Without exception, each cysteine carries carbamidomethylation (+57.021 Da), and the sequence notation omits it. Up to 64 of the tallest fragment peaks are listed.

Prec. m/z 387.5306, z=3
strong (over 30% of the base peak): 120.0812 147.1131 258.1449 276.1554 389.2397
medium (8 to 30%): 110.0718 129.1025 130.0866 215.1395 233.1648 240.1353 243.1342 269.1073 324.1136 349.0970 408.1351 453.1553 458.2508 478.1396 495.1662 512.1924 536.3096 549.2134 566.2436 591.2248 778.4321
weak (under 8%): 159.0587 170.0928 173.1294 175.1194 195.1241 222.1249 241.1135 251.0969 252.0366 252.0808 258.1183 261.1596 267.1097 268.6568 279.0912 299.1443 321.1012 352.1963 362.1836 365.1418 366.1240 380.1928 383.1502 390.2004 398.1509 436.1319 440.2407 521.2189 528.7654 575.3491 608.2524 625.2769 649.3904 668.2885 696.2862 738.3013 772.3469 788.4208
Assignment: NMHELFLEK
Match probability: 99%
Alternatives: none close
PTMs: none
Mass error: +0.3 ppm
Intensity explained: 70%
Source protein: Insulin receptor substrate 4 (IRS4, O14654)
Protein positions: 319-327
Species: Homo sapiens
Fragment assignments:
- imm(H), 110.0718
- imm(F), 120.0812
- y1-18, 129.1025
- y1-17, 130.0866
- y1, 147.1131
- y3^2, 195.1241
- internal EL-28, 215.1395
- internal LF-28, 233.1648
- internal MH-28, 241.1135
- internal EL, 243.1342
- y2-18, 258.1449
- internal LF, 261.1596
- internal HE, 267.1097
- y4^2, 268.6568
- internal MH, 269.1073
- y2, 276.1554
- internal HEL-18, 362.1836
- b3-18, 365.1418
- b3-17, 366.1240
- internal HEL, 380.1928
- b3, 383.1502
- y3, 389.2397
- internal ELF, 390.2004
- internal MHE, 398.1509
- y7^2, 458.2508
- b4-17, 495.1662
- b4, 512.1924
- y4, 536.3096
- b5-17, 608.2524
- b5, 625.2769
- y5, 649.3904
- b6, 772.3469
- y6, 778.4321

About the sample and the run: The sample was sourced from Homo sapiens. Fragmentation by HCD.